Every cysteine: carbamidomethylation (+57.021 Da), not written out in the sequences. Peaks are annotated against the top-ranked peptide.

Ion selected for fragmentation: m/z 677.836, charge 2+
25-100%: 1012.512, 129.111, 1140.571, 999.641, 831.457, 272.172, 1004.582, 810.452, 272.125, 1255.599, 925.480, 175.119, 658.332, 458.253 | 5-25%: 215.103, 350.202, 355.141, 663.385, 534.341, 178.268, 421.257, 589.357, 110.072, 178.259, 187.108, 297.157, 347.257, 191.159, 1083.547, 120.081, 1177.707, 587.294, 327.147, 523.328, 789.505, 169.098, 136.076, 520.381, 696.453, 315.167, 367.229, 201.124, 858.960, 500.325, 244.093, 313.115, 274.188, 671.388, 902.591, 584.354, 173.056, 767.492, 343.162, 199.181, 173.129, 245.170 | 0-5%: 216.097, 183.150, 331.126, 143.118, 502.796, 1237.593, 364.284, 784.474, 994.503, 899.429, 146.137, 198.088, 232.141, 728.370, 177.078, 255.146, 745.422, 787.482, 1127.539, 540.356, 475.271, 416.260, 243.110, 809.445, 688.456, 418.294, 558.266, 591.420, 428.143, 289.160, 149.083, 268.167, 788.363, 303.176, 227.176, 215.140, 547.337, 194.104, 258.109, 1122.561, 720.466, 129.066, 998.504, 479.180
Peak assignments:
immonium F	120.081
y1+	175.119
a2+	187.108
internal-GAS-H2O	198.088
b2+	215.103
internal-GAS	216.097
internal-DGA	244.093
b3+	272.125
y2+	274.188
a4+	315.167
internal-DGAS	331.126
b4+	343.162
y3+	421.257
internal-SDFE	479.180
y4+	534.341
y5+	663.385
y6+	810.452
y7+	925.480
y8-H2O+	994.503
y8+	1012.512
y9+	1083.547
y10-H2O+	1122.561
y10+	1140.571
y11-H2O+	1237.593
y11+	1255.599
Interpretation: VDGASDFEIFVR, confident, 99%
Calculated monoisotopic mass: 1353.6565 Da | Share of listed intensity explained: 40% | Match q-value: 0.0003 | Source protein: Alpha-glucoside ABC transporter, permease protein (aglG, Q2KCC2) | Protein's organism: Rhizobium etli | Order not shown by the fragments: none

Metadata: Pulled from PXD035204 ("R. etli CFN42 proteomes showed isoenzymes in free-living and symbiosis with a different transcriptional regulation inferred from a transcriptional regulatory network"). Origin (species): Rhizobium etli CFN 42. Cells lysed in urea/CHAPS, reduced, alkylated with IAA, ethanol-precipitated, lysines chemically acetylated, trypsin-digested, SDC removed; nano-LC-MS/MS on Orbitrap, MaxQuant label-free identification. Sample details: strain: CFN42; material: free-living cells; setting: free-living culture; time: 6 h growth; medium: minimal medium with ammonium chloride and succinate. Digest: trypsin. Spectra were acquired by HCD fragmentation; the instrument was LTQ.